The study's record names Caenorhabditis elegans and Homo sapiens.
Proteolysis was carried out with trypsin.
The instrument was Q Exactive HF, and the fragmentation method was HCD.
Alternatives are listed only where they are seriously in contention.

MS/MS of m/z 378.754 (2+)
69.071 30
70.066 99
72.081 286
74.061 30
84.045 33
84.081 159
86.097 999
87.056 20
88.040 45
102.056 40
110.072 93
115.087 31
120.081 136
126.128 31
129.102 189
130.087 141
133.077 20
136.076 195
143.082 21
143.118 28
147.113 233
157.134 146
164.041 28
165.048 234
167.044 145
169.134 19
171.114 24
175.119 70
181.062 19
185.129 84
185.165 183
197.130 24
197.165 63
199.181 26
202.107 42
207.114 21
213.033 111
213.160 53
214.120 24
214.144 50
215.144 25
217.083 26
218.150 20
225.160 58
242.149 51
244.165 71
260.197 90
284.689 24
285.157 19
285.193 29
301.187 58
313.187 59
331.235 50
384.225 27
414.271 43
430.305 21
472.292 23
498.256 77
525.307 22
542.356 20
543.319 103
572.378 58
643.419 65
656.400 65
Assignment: IAAAVALK
Posterior probability: 95%
Elemental formula: C35H65N9O9
Calculated monoisotopic mass: 755.4905 Da
Intensity explained: 52%
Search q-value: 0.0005
Species: Caenorhabditis elegans
Residues the ladder does not order: none
Explained peaks:
69.071 30 unknown
70.066 99 unknown
72.081 286 imm V
74.061 30 unknown
84.045 33 unknown
84.081 159 imm K-NH3
86.097 999 imm L/I
87.056 20 unknown
88.040 45 unknown
102.056 40 unknown
110.072 93 unknown
115.087 31 int(AA-CO)
120.081 136 unknown
126.128 31 unknown
129.102 189 y1-H2O
130.087 141 y1-NH3
133.077 20 unknown
136.076 195 unknown
143.082 21 int(AA)
143.118 28 int(AV-CO)
147.113 233 y1
157.134 146 a2
164.041 28 unknown
165.048 234 unknown
167.044 145 unknown
169.134 19 unknown
171.114 24 int(AV)
175.119 70 unknown
181.062 19 unknown
185.129 84 b2
185.165 183 unknown
197.130 24 unknown
197.165 63 unknown
199.181 26 unknown
202.107 42 unknown
207.114 21 unknown
213.033 111 unknown
213.160 53 unknown
214.120 24 int(AAA)
214.144 50 unknown
215.144 25 unknown
217.083 26 unknown
218.150 20 unknown
225.160 58 unknown
242.149 51 int(AAV)
244.165 71 unknown
260.197 90 y2
284.689 24 unknown
285.157 19 unknown
285.193 29 unknown
301.187 58 unknown
313.187 59 int(AAAV)
331.235 50 y3
384.225 27 unknown
414.271 43 unknown
430.305 21 y4
472.292 23 unknown
498.256 77 unknown
525.307 22 unknown
542.356 20 unknown
543.319 103 unknown
572.378 58 y6
643.419 65 y7
656.400 65 unknown